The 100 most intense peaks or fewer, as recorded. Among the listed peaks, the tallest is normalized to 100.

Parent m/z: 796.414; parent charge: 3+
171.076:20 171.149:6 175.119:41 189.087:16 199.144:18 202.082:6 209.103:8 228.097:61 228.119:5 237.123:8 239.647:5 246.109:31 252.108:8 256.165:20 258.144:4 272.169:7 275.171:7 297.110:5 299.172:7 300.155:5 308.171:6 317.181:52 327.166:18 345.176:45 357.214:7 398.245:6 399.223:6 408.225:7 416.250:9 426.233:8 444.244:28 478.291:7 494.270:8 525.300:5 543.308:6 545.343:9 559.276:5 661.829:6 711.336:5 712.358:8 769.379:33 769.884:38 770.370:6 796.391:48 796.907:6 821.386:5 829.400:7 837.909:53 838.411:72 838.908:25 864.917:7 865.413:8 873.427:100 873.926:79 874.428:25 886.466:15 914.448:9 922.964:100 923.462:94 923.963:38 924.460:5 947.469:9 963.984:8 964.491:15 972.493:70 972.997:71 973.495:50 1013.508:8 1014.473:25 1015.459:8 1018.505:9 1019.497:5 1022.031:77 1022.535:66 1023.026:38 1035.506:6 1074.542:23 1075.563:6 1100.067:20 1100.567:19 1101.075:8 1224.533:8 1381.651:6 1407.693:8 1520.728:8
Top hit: STGVVVVAHNTGMVAAQSAEFRR
Confidence in the match: very strong
Modifications: none
Elemental formula: C101H167N33O32S
Calculated mass: 2386.2176 Da
Matched intensity: 83%
Cleavages seen: 12 of 22
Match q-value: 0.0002
Measured neutral mass: 2386.220 Da
Order not shown by the fragments: S1-T2, N10-T11, G12-A15, A16-E20, F21-R22
Assignments: 171.076 (b2-H2O) | 171.149 (VV-CO internal) | 175.119 (y1) | 189.087 (b2) | 199.144 (VV internal) | 209.103 (AH internal) | 228.097 (b3-H2O) | 239.647 (y3++) | 246.109 (b3) | 252.108 (HN internal) | 256.165 (GVV internal) | 258.144 (TGV internal) | 308.171 (VAH internal) | 317.181 (a4) | 327.166 (b4-H2O) | 345.176 (b4) | 357.214 (TGVV internal) | 416.250 (a5) | 426.233 (b5-H2O) | 444.244 (b5) | 478.291 (y3) | 525.300 (b6-H2O) | 543.308 (b6) | 661.829 (y12++) | 769.379 (y14++) | 769.884 (y14++ isotope) | 829.400 (y15-NH3++) | 837.909 (y15++) | 838.411 (y15++ isotope) | 838.908 (y15++ 2nd isotope) | 864.917 (y16-NH3++) | 865.413 (y16-NH3++ isotope) | 873.427 (y16++) | 873.926 (y16++ isotope) | 874.428 (y16++ 2nd isotope) | 914.448 (y17-NH3++) | 922.964 (y17++) | 923.462 (y17++ isotope) | 923.963 (y17++ 2nd isotope) | 924.460 (y17++ 3rd isotope) | 947.469 (y8-NH3) | 963.984 (y18-NH3++) | 964.491 (y8) | 972.493 (y18++) | 972.997 (y18++ isotope) | 973.495 (y18++ 2nd isotope) | 1013.508 (y19-NH3++) | 1018.505 (y9-NH3) | 1022.031 (y19++) | 1022.535 (y19++ isotope) | 1100.067 (y21++) | 1100.567 (y21++ isotope) | 1101.075 (y21++ 2nd isotope) | 1520.728 (y14-NH3)

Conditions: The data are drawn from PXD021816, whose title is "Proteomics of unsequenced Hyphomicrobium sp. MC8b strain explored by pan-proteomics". Taxonomy: Hyphomicrobium sp. MC8b. The sample: strain: MC8b; material: cells; medium: mineral minimal medium; time: exponential phase; genome: PRJEB40967. Digest: trypsin. The instrument used was Q Exactive HF.